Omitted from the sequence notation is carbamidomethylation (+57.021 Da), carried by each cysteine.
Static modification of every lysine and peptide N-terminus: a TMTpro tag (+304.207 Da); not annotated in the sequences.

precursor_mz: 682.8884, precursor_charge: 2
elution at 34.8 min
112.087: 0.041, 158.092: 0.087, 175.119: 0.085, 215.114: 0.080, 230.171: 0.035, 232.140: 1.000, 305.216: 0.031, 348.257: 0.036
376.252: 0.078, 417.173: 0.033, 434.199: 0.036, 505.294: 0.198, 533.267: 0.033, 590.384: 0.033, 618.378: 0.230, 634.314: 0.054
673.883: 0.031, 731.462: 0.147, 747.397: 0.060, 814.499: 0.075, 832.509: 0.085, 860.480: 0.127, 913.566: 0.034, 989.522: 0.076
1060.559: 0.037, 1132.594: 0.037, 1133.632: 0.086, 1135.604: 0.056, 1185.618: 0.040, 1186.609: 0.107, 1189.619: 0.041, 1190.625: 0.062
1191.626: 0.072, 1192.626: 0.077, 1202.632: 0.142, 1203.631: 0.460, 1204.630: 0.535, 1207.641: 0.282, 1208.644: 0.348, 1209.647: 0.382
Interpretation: AEIITVSDGR, probability 99%
Molecular formula: C52[13C]7H102N14[15N]2O20; Mass error: -0.7 ppm; Intensity explained: 51%; Cleavages seen: 8 of 9; From protein: Vacuolar protein-sorting-associated protein 25 (VPS25, Q9BRG1); Species: Homo sapiens; Precursor neutral mass: 1363.762 Da; Order not fixed by the main ion series: S7-D8
Assigned peaks:
112.087: 0.041 (imm R-NH3), 158.092: 0.087 (y1-NH3), 175.119: 0.085 (y1), 215.114: 0.080 (y2-NH3), 230.171: 0.035 (unassigned), 232.140: 1.000 (y2), 305.216: 0.031 (whole tag), 348.257: 0.036 (a1)
376.252: 0.078 (b1), 417.173: 0.033 (y4-NH3), 434.199: 0.036 (y4), 505.294: 0.198 (b2), 533.267: 0.033 (y5), 590.384: 0.033 (a3), 618.378: 0.230 (b3), 634.314: 0.054 (y6)
673.883: 0.031 (precursor-H2O^2), 731.462: 0.147 (b4), 747.397: 0.060 (y7), 814.499: 0.075 (b5-H2O), 832.509: 0.085 (b5), 860.480: 0.127 (y8), 913.566: 0.034 (b6-H2O), 989.522: 0.076 (y9)
1060.559: 0.037 (unassigned), 1132.594: 0.037 (unassigned), 1133.632: 0.086 (b8), 1135.604: 0.056 (unassigned), 1185.618: 0.040 (unassigned), 1186.609: 0.107 (unassigned), 1189.619: 0.041 (unassigned), 1190.625: 0.062 (unassigned)
1191.626: 0.072 (unassigned), 1192.626: 0.077 (unassigned), 1202.632: 0.142 (unassigned), 1203.631: 0.460 (unassigned), 1204.630: 0.535 (unassigned), 1207.641: 0.282 (unassigned), 1208.644: 0.348 (unassigned), 1209.647: 0.382 (unassigned)

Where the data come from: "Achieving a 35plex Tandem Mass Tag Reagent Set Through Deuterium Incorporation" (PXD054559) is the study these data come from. Species of origin: Homo sapiens. Recorded for this sample: material: cells. The proteins underwent trypsin digestion. Fragmentation mode: HCD.